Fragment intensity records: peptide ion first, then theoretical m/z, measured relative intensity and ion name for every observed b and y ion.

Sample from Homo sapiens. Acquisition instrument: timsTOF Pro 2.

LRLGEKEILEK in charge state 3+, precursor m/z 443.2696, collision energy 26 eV
• 276.155 — 78 = y2
• 389.239 — 82 = y3
• 470.285 — 72 = b8 2+
• 502.324 — 100 = y4
• 569.341 — 66 = b5
• 607.859 — 72 = y10 2+
• 631.366 — 69 = y5
• 697.436 — 45 = b6
• 759.461 — 15 = y6
• 826.478 — 33 = b7
• 939.562 — 35 = b8

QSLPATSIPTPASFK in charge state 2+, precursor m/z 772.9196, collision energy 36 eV
• 216.098 — 91 = b2
• 497.272 — 70 = b5
• 549.303 — 82 = y5
• 598.320 — 53 = b6
• 650.351 — 39 = y6
• 747.404 — 46 = y7
• 798.436 — 16 = b8
• 860.488 — 18 = y8
• 947.520 — 6 = y9
• 996.536 — 70 = b10
• 1048.567 — 50 = y10
• 1119.604 — 100 = y11
• 1216.657 — 61 = y12

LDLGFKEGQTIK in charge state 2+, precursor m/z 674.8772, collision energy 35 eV
• 342.202 — 17 = b3
• 361.245 — 17 = y3
• 399.224 — 19 = b4
• 489.303 — 28 = y4
• 546.292 — 10 = b5
• 546.325 — 25 = y5
• 674.387 — 11 = b6
• 675.367 — 100 = y6
• 803.430 — 12 = b7
• 803.462 — 17 = y7
• 860.451 — 14 = b8
• 950.531 — 18 = y8
• 988.510 — 8 = b9
• 1007.552 — 14 = y9
• 1089.557 — 15 = b10
• 1120.636 — 14 = y10
• 1202.642 — 6 = b11
• 1235.663 — 11 = y11

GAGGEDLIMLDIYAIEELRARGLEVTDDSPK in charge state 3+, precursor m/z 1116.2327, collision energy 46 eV
• 487.178 — 81 = b6
• 600.262 — 44 = b7
• 713.346 — 79 = b8
• 844.387 — 58 = b9
• 1072.498 — 18 = b11
• 1138.100 — 60 = y20 2+
• 1195.614 — 83 = y21 2+
• 1252.156 — 100 = y22 2+
• 1317.676 — 50 = y23 2+

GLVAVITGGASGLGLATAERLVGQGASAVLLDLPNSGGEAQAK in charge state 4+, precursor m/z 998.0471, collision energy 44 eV
• 270.181 — 20 = b3
• 341.218 — 21 = b4
• 346.208 — 7 = y3
• 417.246 — 10 = y4
• 440.287 — 45 = b5
• 479.733 — 25 = y10 2+
• 536.275 — 10 = y11 2+
• 546.288 — 9 = y5
• 553.371 — 14 = b6
• 603.310 — 15 = y6
• 650.331 — 8 = y13 2+
• 654.419 — 52 = b7
• 660.331 — 10 = y7
• 706.873 — 9 = y14 2+
• 711.440 — 7 = b8
• 747.363 — 13 = y8
• 768.461 — 8 = b9
• 835.441 — 9 = y17 2+
• 839.499 — 16 = b10
• 861.406 — 7 = y9
• 898.007 — 15 = b20 2+
• 899.471 — 2 = y19 2+
• 926.531 — 12 = b11
• 954.549 — 13 = b21 2+
• 958.459 — 100 = y10
• 963.500 — 8 = y20 2+
• 983.552 — 7 = b12
• 992.011 — 10 = y21 2+
• 1004.083 — 9 = b22 2+
• 1032.594 — 11 = b23 2+
• 1071.543 — 10 = y11
• 1096.624 — 11 = b24 2+
• 1096.636 — 8 = b13
• 1098.087 — 10 = y23 2+
• 1125.134 — 8 = b25 2+
• 1153.658 — 11 = b14
• 1160.653 — 8 = b26 2+
• 1176.138 — 12 = y24 2+
• 1186.570 — 16 = y12
• 1204.169 — 7 = b27 2+
• 1239.687 — 8 = b28 2+
• 1240.659 — 6 = y25 2+
• 1266.742 — 5 = b15
• 1276.177 — 10 = y26 2+
• 1289.222 — 8 = b29 2+
• 1299.654 — 14 = y13
• 1326.701 — 9 = y27 2+
• 1337.779 — 9 = b16
• 1345.764 — 12 = b30 2+
• 1362.220 — 10 = y28 2+
• 1412.738 — 10 = y14
• 1438.826 — 4 = b17
• 1447.273 — 6 = y30 2+
• 1459.819 — 7 = b32 2+
• 1511.806 — 5 = y15
• 1516.361 — 9 = b33 2+
• 1532.325 — 7 = y32 2+
• 1638.906 — 9 = b19
• 1639.871 — 5 = y35 2+

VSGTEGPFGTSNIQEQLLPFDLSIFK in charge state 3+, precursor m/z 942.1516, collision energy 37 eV
• 345.177 — 87 = b4
• 483.768 — 100 = y8 2+
• 494.297 — 52 = y4
• 725.403 — 74 = y12 2+
• 775.362 — 32 = b8
• 789.432 — 84 = y13 2+
• 832.384 — 86 = b9
• 869.477 — 96 = y7
• 933.431 — 56 = b10
• 966.529 — 66 = y8
• 997.036 — 97 = y17 2+
• 1025.546 — 60 = y18 2+
• 1079.614 — 66 = y9
• 1134.506 — 59 = b12
• 1147.607 — 52 = y20 2+
• 1247.590 — 30 = b13
• 1375.649 — 38 = b14

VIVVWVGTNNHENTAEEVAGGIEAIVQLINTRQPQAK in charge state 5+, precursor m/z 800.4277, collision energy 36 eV
• 312.228 — 61 = b3
• 411.297 — 59 = b4
• 443.261 — 90 = y4
• 597.376 — 31 = b5
• 696.444 — 39 = b6
• 698.407 — 93 = y12 2+
• 727.421 — 39 = y6
• 731.875 — 85 = b13 2+
• 754.949 — 51 = y13 2+
• 782.399 — 44 = b14 2+
• 790.468 — 62 = y14 2+
• 828.469 — 42 = y7
• 854.989 — 34 = y15 2+
• 911.531 — 34 = y16 2+
• 940.042 — 61 = y17 2+
• 946.961 — 100 = b17 2+
• 968.552 — 83 = y18 2+
• 968.556 — 67 = b9
• 1004.071 — 66 = y19 2+
• 1053.605 — 48 = y20 2+
• 1055.596 — 22 = y9
• 1168.680 — 25 = y10
• 1296.738 — 41 = y11
• 1395.807 — 70 = y12

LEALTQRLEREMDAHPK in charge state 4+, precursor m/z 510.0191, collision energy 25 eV
• 243.134 — 51 = b2
• 244.166 — 51 = y2
• 314.171 — 69 = b3
• 452.262 — 100 = y4
• 698.329 — 52 = y6
• 812.462 — 14 = b7
• 828.922 — 46 = b14 2+

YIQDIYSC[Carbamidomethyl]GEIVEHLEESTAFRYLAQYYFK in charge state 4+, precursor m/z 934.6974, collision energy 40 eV
• 277.155 — 47 = b2
• 405.213 — 54 = b3
• 520.240 — 50 = b4
• 548.279 — 67 = y8 2+
• 620.308 — 41 = y4
• 633.324 — 57 = b5
• 796.388 — 29 = b6
• 819.404 — 35 = y6
• 883.420 — 82 = b7
• 910.930 — 100 = b15 2+
• 958.465 — 37 = y15 2+
• 1015.007 — 60 = y16 2+
• 1083.536 — 53 = y17 2+
• 1229.514 — 38 = b10
• 1243.065 — 7 = b21 2+
• 1321.116 — 35 = b22 2+
• 1342.598 — 72 = b11
• 1469.758 — 37 = y11
• 1470.697 — 74 = y24 2+
• 1552.229 — 6 = y25 2+

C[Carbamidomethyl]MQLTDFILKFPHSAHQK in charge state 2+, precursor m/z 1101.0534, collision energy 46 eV
• 420.137 — 71 = b3
• 749.296 — 36 = b6
• 804.411 — 55 = y7
• 896.364 — 66 = b7
• 951.480 — 46 = y8
• 1079.574 — 36 = y9
• 1192.659 — 100 = y10
• 1397.696 — 37 = b11

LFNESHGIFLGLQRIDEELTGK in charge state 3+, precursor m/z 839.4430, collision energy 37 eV
• 375.203 — 68 = b3
• 504.245 — 22 = b4
• 547.309 — 82 = y5
• 676.351 — 61 = y6
• 728.336 — 49 = b6
• 736.409 — 100 = y13 2+
• 785.358 — 40 = b7
• 806.933 — 6 = b14 2+
• 809.944 — 18 = y14 2+
• 894.996 — 76 = y16 2+
• 898.442 — 75 = b8
• 904.462 — 79 = y8
• 963.526 — 54 = y17 2+
• 985.510 — 53 = b17 2+
• 1007.042 — 63 = y18 2+
• 1045.510 — 14 = b9
• 1050.031 — 55 = b18 2+
• 1060.563 — 59 = y9
• 1106.573 — 54 = b19 2+
• 1128.585 — 62 = y20 2+

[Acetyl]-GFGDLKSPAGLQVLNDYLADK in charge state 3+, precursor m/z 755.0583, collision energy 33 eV
• 333.177 — 44 = y3
• 446.261 — 66 = y4
• 476.243 — 67 = y8 2+
• 589.806 — 73 = y10 2+
• 609.324 — 31 = y5
• 724.351 — 45 = y6
• 747.367 — 66 = b7
• 758.904 — 62 = y14 2+
• 770.412 — 34 = b15 2+
• 838.394 — 61 = y7
• 866.467 — 55 = y16 2+
• 915.457 — 8 = b9
• 923.009 — 76 = y17 2+
• 951.478 — 100 = y8
• 980.523 — 69 = y18 2+
• 1009.034 — 63 = y19 2+
• 1050.547 — 29 = y9
• 1178.605 — 29 = y10
• 1213.621 — 35 = b12
• 1603.833 — 13 = y15